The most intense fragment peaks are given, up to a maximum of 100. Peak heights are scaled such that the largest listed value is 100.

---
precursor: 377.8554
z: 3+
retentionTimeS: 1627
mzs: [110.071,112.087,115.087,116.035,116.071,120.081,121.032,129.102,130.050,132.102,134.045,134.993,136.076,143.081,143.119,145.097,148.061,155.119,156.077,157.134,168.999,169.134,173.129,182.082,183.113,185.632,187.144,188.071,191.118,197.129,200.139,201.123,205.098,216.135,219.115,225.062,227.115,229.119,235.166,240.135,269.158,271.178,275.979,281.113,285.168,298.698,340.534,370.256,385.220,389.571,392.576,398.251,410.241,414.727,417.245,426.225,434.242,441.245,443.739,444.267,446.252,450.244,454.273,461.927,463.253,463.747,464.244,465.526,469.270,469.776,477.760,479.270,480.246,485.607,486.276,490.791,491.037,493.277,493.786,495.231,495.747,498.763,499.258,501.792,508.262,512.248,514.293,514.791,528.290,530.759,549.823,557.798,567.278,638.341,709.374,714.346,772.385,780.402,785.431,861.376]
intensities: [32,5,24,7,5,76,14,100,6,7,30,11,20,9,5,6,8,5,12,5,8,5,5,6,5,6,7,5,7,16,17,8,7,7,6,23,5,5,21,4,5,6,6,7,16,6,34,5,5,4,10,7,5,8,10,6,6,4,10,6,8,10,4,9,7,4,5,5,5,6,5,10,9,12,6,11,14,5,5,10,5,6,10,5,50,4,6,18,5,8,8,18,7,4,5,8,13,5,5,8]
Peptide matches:
1) AAKM[Oxidation]FSKAFD: 99%
Modified residues: oxidation on M4 | Chemical formula: C51H78N12O15S | Share of listed intensity explained: 20% | Cleavages seen: 9 of 9 | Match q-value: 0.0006 | From protein: ATP-citrate synthase (ACLY, P53396) | Protein positions: 942-951 | Organism: Homo sapiens | Measured neutral mass: 1130.544 Da
Peaks accounted for: a2 = 115.087; y1-H2O = 116.035; Imm-F = 120.081; y1 = 134.045; b2 = 143.081; b3 = 271.178; y2 = 281.113; b8++ = 426.225; y4 = 480.246; y9-CH4SO++ = 498.763; y9++ = 530.759; y5 = 567.278; y6 = 714.346; b7 = 780.402; y7 = 861.376

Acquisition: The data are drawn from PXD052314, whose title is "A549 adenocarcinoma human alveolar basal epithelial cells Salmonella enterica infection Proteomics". Species in the dataset: Escherichia coli and Homo sapiens. Experimental condition: strain: A549; material: cells. No digest: the peptides were measured without adding a protease. These are HCD spectra acquired on Orbitrap Exploris 480.